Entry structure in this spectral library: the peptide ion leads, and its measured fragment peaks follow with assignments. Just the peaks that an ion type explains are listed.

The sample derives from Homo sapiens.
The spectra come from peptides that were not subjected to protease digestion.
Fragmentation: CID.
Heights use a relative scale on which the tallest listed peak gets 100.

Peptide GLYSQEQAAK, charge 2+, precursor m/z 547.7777
218.150 8 y2
289.186 12 y3
334.175 16 b3
417.245 13 y4
421.208 15 b4
453.720 15 y8-H2O^2
462.725 100 y8^2
528.277 10 y5-H2O
529.257 6 y5-NH3
538.776 7 parent-H2O^2
539.266 5 parent-NH3^2
674.346 20 y6
678.308 10 b6
761.379 78 y7
806.367 6 b7
877.405 9 b8
906.437 6 y8-H2O
924.444 37 y8
930.435 5 b9-H2O
948.436 22 b9
Match confidence: near certain, 99%